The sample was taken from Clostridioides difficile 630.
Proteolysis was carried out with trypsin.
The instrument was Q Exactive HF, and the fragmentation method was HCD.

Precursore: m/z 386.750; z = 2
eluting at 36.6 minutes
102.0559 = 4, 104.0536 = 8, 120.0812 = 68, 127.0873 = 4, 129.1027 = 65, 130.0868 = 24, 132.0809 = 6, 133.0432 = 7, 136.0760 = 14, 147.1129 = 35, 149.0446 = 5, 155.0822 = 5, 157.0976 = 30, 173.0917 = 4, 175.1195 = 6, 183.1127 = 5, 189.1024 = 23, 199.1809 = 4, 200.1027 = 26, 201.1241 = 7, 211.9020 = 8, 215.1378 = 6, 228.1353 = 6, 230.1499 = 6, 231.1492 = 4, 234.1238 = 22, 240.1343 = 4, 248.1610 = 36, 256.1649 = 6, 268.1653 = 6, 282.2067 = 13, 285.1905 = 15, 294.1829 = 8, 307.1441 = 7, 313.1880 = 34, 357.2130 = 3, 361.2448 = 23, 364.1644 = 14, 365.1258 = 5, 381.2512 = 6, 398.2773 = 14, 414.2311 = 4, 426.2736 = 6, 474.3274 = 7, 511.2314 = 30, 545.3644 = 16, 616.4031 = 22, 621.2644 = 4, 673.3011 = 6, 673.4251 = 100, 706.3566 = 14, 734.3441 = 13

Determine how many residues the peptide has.
Peptide length = 8 residues.

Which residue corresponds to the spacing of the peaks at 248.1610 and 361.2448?
The step is 113.0838; leucine or isoleucine (L/I) has residue mass 113.0841 and matches it.

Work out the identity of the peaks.
129.1027 [a2+] | 130.0868 [y1-NH3+] | 147.1129 [y1+] | 157.0976 [b2+] | 200.1027 [int(GAA)] | 215.1378 [int(LT)] | 228.1353 [b3+] | 230.1499 [y2-H2O+] | 248.1610 [y2+] | 256.1649 [int(AAL)] | 313.1880 [int(GAAL)] | 361.2448 [y3+] | 474.3274 [y4+] | 545.3644 [y5+] | 616.4031 [y6+] | 673.4251 [y7+]

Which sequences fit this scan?
VGAALLTK - 99%

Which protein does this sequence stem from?
Cytidine deaminase (cdd, Q182C5), residues 26 to 33.

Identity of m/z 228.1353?
The signal at m/z 228.1353 is annotated b3+: the first 3 residues (VGA), charge 1+.

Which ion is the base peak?
The m/z 673.4251 peak is y7+, meaning the last 7 residues (GAALLTK), charge 1+.

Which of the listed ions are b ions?
b2 and b3.